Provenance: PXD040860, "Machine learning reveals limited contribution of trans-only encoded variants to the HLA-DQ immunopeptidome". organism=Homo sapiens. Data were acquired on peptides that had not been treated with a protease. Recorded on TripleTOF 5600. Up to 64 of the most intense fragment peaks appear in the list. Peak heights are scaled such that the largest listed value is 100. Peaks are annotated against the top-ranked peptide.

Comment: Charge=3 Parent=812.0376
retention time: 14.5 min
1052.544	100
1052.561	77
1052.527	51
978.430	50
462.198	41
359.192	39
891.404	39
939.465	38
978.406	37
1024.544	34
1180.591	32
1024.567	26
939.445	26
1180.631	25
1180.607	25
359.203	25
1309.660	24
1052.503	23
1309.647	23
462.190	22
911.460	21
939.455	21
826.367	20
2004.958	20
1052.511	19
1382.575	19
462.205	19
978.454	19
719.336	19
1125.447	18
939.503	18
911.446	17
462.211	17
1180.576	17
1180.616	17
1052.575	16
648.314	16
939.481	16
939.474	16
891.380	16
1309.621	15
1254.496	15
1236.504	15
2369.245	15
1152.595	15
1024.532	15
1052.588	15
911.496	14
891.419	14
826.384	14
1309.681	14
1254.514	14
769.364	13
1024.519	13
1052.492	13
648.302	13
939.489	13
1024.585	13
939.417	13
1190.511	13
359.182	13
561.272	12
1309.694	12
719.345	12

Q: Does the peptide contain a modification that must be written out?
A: Yes, the peptide is modified: cyclisation to pyroglutamate on the N-terminus and oxidation on M13.

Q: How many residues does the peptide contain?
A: Number of residues: 23.

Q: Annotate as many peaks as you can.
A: y(3) +PDK = 359.192, y(4) +C = 462.205, y(5) +V = 561.272, y(6) +S = 648.302, y(7) +A = 719.336, y(9) +GD = 891.380, y(10) +S = 978.430, y(11) +M(+15.99) = 1125.447, y(12) +E = 1254.496, y(13) +Q = 1382.575, b(8) = 826.367, b(9) +L = 939.455, b(10) +I = 1052.544, b(11) +Q = 1180.591, b(12) +E = 1309.647, y(12)-H2O = 1236.504, a(9) = 911.460, a(10) = 1024.544, a(11) = 1152.595

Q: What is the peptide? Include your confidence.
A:
* (-17.03)-QTESPSRGLIQEM(+15.99)SGDASVCPDK - 99%